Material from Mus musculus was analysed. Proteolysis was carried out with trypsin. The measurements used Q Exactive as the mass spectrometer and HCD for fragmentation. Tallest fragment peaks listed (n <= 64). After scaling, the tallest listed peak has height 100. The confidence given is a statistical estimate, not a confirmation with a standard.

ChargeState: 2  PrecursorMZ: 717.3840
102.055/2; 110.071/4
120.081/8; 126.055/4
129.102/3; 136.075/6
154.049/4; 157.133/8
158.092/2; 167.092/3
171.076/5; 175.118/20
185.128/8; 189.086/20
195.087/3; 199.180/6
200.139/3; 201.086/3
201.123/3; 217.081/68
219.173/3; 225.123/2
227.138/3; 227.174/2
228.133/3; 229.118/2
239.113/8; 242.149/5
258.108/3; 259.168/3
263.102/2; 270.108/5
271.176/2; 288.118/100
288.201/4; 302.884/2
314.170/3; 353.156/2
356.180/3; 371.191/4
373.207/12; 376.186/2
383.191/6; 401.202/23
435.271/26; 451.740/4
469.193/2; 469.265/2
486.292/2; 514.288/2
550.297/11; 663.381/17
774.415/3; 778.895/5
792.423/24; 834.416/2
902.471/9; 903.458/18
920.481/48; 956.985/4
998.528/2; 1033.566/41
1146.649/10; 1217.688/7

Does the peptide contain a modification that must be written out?
No, there is none to report.

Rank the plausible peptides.
SEALIQEIDFLR (secure)

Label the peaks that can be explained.
| m/z | ion |
|---|---|
| 288.118 | b3 |
| 217.081 | b2 |
| 920.481 | y7 |
| 1033.566 | y8 |
| 435.271 | y3 |
| 792.423 | y6 |
| 401.202 | b4 |
| 189.086 | a2 |
| 175.118 | y1 |
| 903.458 | y7-NH3 |
| 663.381 | y5 |
| 373.207 | a4 |
| 550.297 | y4 |
| 1146.649 | y9 |
| 902.471 | y7-H2O |
| 157.133 | int. AL-CO |
| 120.081 | imm. F |
| 185.128 | int. AL |
| 1217.688 | y10 |
| 383.191 | b4-H2O |
| 199.180 | int. LI-CO |
| 270.108 | b3-H2O |
| 242.149 | int. IQ |
| 451.740 | y7-H2O++ |
| 371.191 | int. IQE |
| 288.201 | y2 |
| 258.108 | int. QE |
| 201.123 | int. ID-CO |
| 201.086 | int. EA |
| 314.170 | int. EAL |
| 774.415 | y6-H2O |
| 271.176 | y2-NH3 |
| 158.092 | y1-NH3 |
| 514.288 | b5 |
| 376.186 | int. IDF |
| 227.174 | int. LI |
| 486.292 | a5 |
| 229.118 | int. ID |
| 263.102 | int. DF |
| 102.055 | imm. E |

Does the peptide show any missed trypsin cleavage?
There are none.

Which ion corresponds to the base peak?
Identity of m/z 288.118: b3 - the first 3 residues (SEA), charge 1+.

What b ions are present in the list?
b2, b3, b4 and b5.